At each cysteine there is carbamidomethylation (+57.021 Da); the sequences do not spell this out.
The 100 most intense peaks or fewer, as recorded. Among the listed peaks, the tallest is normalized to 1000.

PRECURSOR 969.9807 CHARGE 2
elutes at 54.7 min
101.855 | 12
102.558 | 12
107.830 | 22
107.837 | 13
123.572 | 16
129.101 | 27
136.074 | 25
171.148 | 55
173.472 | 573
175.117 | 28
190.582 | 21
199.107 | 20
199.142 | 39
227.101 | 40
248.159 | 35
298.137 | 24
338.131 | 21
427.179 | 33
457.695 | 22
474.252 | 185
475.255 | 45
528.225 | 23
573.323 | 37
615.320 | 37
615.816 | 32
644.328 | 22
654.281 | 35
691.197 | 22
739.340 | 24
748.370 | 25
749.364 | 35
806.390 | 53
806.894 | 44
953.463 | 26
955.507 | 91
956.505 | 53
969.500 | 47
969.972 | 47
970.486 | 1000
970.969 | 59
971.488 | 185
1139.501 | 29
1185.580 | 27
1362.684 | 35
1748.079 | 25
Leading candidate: VVEPEAETEPDAVVPETK
ID confidence: 0.90
Modifications: none
Molecular formula: C84H135N19O33
Monoisotopic mass: 1937.9470 Da
Intensity explained: 26%
Bonds covered: 7 of 17
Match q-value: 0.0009
Protein's organism: Labeo rohita
Neutral mass: 1937.947 Da
Stretches of unproven order: P4-E7, T8-E9, P10-V13, P15-E16, T17-K18
Peak identities:
y_4	474.252
y_9	955.507
a_2	171.148
y_15++	806.390
y_9 iso1	956.505
prec++	969.972
y_4 iso1	475.255
y_15++ iso1	806.894
b_2	199.142
y_5	573.323
y_2	248.159
y_14-NH3++	749.364
internal EPEA	427.179
y_1-H2O	129.101
y_11	1185.580
internal PEA	298.137
internal PEAET	528.225

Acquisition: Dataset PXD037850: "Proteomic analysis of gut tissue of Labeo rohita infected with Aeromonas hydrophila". Origin (species): Labeo rohita. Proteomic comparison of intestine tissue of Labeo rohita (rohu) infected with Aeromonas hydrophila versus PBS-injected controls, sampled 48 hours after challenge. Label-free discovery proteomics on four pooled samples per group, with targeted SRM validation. SDS lysis, FASP trypsin digestion, C18 tip cleanup; 1 ug peptides on Easy-nLC 1200 with Orbitrap Fusion, 120 min gradient, DDA, label-free quantification. Conditions of this sample: material: intestine tissue; treatment: vehicle (PBS injection); time: 48 hours post infection. Cleavage enzyme: trypsin. Spectra were acquired by HCD fragmentation; the instrument was Orbitrap Fusion.